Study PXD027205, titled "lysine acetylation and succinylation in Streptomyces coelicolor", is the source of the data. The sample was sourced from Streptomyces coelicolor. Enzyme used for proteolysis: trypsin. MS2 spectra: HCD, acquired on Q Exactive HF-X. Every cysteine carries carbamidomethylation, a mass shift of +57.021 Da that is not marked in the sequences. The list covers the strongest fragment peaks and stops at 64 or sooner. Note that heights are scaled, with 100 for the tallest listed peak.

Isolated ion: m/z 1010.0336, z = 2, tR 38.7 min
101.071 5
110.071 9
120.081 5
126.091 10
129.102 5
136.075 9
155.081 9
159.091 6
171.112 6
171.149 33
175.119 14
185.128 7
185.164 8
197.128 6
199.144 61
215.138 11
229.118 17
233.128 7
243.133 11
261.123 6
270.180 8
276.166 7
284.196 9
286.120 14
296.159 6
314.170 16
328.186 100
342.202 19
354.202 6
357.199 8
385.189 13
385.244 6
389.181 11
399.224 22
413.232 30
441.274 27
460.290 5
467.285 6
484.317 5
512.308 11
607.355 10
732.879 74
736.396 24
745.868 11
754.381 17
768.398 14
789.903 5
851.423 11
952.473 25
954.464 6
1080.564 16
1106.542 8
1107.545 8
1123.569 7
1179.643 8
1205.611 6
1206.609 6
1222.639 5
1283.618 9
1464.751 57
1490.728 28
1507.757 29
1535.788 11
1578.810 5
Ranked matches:
1. VVEIAPGMVK[Carbamyl]TDEFALTR [high]
Modified residues: carbamylation on K10 | Theoretical neutral mass: 2018.0507 Da | Mass error: +1.0 ppm | Intensity explained: 61% | Cleavages seen: 13 of 17 | Protein match: Oxidoreductase (SCO3298, Q9X890) | Residues: 183-200 | Organism: Streptomyces coelicolor | Observed mass: 2018.053 Da | Stretches of unproven order: P6-M8, A15-L16
Peak identities: 120.081 -> imm F; 155.081 -> int PG; 171.149 -> a2; 175.119 -> y1; 185.128 -> int IA; 197.128 -> int LT-H2O; 199.144 -> b2; 215.138 -> int LT; 229.118 -> int VE; 243.133 -> int EI; 276.166 -> y2; 286.120 -> int PGM; 296.159 -> int EIA-H2O; 314.170 -> int EIA; 328.186 -> b3; 342.202 -> int VEI; 385.189 -> int PGMV; 441.274 -> b4; 460.290 -> y4; 512.308 -> b5; 607.355 -> y5; 736.396 -> y6; 745.868 -> y13-NH3 2+; 754.381 -> y13 2+; 789.903 -> y14 2+; 851.423 -> y7; 952.473 -> y8; 1106.542 -> y9-NH3; 1107.545 -> y9-NH3 isotope; 1123.569 -> y9; 1205.611 -> y10-NH3; 1206.609 -> y10-NH3 isotope; 1222.639 -> y10; 1490.728 -> y13-NH3; 1507.757 -> y13